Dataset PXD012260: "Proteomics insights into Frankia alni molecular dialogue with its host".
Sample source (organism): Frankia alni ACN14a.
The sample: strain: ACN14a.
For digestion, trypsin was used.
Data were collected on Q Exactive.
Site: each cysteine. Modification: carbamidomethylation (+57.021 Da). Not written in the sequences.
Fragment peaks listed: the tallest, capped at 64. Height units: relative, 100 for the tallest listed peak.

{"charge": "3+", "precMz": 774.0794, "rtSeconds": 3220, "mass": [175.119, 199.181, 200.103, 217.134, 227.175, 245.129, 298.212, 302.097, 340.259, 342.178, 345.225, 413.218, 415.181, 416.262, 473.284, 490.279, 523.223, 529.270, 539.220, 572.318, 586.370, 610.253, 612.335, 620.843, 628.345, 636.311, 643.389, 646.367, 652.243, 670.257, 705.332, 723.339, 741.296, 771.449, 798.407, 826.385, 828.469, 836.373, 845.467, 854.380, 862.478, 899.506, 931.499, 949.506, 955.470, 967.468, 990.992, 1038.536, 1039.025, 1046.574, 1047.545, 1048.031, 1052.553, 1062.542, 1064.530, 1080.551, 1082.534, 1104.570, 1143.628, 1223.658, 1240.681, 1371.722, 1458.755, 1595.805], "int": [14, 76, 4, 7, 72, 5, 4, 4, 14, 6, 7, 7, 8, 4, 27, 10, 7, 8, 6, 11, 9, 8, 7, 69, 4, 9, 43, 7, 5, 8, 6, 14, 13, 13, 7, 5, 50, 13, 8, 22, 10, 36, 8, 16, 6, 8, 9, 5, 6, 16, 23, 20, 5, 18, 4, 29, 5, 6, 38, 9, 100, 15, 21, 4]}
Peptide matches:
1. ILLAGDAAHSMPPFAGQGLGAGLR [confident]
Chemical formula: C103H166N30O29S
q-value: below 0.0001
Protein: 3-(3-hydroxy-phenyl)propionate hydroxylase, FAD/NAD(P)-binding (FRAAL2325, Q0RNB5)
Residues: 320-343
Taxon: Frankia alni
Precursor neutral mass: 2319.216 Da
Peak assignments: 1240.681 y13, 199.181 a2, 227.175 b2, 620.843 y13(2+), 828.469 y9, 643.389 y7, 1143.628 y12, 899.506 y10, 1080.551 b11, 473.284 y5, 1458.755 y15, 1062.542 b11-H2O, 949.506 b10, 1046.574 y11, 1371.722 y14, 340.259 b3, 175.119 y1, 771.449 y8, 572.318 y12(2+), 862.478 b9, 990.992 y21(2+), 586.370 y6, 1223.658 y13-NH3, 931.499 b10-H2O, 413.218 int(PPFA), 612.335 y13-NH3(2+), 345.225 y3, 798.407 y16(2+), 217.134 int(PF-CO), 955.470 y20(2+), 1039.025 y22-NH3(2+), 1038.536 y22-H2O(2+), 1052.553 a11, 245.129 int(PF), 1595.805 y16, 416.262 y4, 298.212 int(LLA)